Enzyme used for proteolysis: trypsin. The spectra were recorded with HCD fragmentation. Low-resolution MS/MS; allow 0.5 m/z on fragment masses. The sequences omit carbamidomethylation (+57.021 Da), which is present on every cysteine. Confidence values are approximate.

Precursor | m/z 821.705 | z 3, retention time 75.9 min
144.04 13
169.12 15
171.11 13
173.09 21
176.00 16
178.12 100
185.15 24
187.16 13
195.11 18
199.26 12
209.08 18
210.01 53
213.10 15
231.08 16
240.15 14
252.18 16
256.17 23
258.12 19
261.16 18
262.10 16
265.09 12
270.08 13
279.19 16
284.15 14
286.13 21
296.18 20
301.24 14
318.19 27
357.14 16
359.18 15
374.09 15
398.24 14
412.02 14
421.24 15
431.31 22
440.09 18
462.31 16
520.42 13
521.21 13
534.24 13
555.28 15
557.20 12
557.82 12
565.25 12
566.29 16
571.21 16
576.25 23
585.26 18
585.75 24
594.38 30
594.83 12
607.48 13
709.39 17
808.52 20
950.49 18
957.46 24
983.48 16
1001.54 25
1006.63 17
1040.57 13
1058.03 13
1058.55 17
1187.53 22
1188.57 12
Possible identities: unknown
Observed mass: 2462.093 Da